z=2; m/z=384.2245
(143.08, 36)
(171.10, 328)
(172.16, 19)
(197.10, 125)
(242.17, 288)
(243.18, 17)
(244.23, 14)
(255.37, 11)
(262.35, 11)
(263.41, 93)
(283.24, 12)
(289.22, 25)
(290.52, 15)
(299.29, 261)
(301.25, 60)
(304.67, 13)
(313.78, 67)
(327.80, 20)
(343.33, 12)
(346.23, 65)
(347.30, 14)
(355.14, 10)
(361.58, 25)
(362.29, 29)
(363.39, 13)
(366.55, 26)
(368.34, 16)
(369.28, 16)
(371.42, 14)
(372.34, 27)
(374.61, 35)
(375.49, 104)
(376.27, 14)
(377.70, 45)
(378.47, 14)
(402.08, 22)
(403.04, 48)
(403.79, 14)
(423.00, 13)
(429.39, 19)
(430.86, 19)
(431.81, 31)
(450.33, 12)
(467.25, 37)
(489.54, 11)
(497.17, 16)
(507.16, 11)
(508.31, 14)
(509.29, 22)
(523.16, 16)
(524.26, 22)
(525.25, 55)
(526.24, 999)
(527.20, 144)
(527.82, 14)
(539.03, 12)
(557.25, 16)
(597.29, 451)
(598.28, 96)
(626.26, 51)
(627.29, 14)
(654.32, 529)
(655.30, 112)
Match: LGAPQGPK (prob. 0.99)
Molecular formula: C34H58N10O10 | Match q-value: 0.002 | Source protein: Fibronectin type-III domain-containing protein (CGI_10002505, K1PTQ6) | Protein positions: 148-155 | Cleavage: one end was not made by the enzyme | Order not fixed by the main ion series: P4-Q5, P7-K8
What each peak is:
301.25,y_3+
526.24,y_5+
597.29,y_6+
299.29,y_6++
654.32,y_7+
171.10,b_2+
242.17,b_3+
467.25,b_5+
524.26,b_6+
509.29,y_5-NH3+
143.08,a_2+
375.49,precursor-H2O++
527.20,y_5+ 13C
598.28,y_6+ 13C
655.30,y_7+ 13C

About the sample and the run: The sample was sourced from Magallana gigas. The sample: material: gill mitochondria; extract: phosphoprotein-enriched mitochondrial proteins. The digesting enzyme was trypsin. Fragment m/z values are accurate only to about 0.5.